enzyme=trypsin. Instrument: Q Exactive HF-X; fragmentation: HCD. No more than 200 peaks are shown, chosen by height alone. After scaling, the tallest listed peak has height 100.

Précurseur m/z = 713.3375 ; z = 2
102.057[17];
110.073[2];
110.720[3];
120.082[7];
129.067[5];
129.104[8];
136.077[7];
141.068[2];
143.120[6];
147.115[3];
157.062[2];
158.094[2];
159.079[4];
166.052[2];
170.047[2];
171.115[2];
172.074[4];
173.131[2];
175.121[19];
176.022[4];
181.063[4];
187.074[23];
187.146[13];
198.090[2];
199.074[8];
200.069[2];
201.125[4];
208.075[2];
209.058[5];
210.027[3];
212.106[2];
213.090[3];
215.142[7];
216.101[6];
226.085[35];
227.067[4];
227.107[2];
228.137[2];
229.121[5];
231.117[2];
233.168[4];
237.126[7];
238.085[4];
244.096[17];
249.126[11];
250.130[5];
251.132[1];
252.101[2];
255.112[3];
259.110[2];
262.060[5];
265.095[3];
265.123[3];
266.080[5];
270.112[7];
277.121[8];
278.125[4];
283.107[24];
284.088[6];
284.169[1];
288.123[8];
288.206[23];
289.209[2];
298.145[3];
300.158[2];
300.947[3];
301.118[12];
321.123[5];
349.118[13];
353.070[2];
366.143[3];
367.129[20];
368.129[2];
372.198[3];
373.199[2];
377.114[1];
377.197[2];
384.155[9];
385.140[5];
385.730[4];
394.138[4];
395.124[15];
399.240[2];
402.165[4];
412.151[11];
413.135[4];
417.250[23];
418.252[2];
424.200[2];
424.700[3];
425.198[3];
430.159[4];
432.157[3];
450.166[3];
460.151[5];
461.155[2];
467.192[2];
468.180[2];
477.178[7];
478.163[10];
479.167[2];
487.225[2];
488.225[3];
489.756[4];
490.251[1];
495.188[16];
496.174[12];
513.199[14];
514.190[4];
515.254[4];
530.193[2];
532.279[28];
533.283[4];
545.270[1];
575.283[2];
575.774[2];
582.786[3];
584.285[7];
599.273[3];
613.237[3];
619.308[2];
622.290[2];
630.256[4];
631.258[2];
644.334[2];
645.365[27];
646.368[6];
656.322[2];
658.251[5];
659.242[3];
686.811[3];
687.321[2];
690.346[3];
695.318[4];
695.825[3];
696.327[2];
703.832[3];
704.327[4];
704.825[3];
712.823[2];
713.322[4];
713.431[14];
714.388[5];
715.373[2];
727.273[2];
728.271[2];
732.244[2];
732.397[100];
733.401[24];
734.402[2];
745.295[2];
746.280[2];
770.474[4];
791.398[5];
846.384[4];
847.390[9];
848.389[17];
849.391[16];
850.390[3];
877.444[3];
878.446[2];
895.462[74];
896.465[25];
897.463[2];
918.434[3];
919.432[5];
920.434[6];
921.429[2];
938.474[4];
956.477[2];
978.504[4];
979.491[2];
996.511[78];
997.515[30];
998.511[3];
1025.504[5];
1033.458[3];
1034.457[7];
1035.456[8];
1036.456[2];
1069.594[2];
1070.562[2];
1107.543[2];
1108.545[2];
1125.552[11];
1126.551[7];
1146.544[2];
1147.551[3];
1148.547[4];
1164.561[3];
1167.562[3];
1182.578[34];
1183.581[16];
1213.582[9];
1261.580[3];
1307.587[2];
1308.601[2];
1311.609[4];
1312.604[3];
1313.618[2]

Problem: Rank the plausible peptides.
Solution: {"ENGETYSLDELR": "99%"}

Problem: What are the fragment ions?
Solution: 732.397 is y6, 996.511 is y8, 895.462 is y7, 226.085 is b2-H2O, 1182.578 is y10, 997.515 is y8 M+1, 532.279 is y4, 645.365 is y5, 896.465 is y7 M+1, 733.401 is y6 M+1, 283.107 is b3-H2O, 187.074 is internal GE, 417.250 is y3, 288.206 is y2, 175.121 is y1, 244.096 is b2, 102.057 is a1, 1183.581 is y10 M+1, 513.199 is b5-H2O, 301.118 is b3, 1125.552 is y9, 412.151 is b4-H2O, 288.123 is internal GET, 136.077 is imm. Y, 1126.551 is y9 M+1, 270.112 is internal GET-H2O, 237.126 is internal TY-CO, 284.088 is b3-NH3, 216.101 is a2, 646.368 is y5 M+1, 229.121 is internal LD, 704.327 is parent-H2O 2+, 533.283 is y4 M+1, 489.756 is y8-H2O 2+, 413.135 is b4-NH3, 978.504 is y8-H2O, 227.067 is b2-NH3, 172.074 is internal NG, 515.254 is y4-NH3, 201.125 is internal SL, 430.159 is b4, 159.079 is internal GE-CO, 402.165 is a4, 514.190 is b5-NH3, 704.825 is parent-H2O 2+ M+1, 877.444 is y7-H2O, 1164.561 is y10-H2O, 265.123 is internal TY, 998.511 is y8 M+2, 582.786 is y10-H2O 2+, 1107.543 is y9-H2O, 418.252 is y3 M+1, 399.240 is y3-H2O, 734.402 is y6 M+2, 715.373 is y6-NH3, 878.446 is y7-H2O M+1, 289.209 is y2 M+1, 173.131 is internal SL-CO, 158.094 is y1-NH3, 979.491 is y8-NH3, 897.463 is y7 M+2, 1108.545 is y9-H2O M+1, 490.251 is y8-NH3 2+

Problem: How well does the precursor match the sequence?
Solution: By calculation the m/z is 713.3283, which means an error of +13.0 ppm.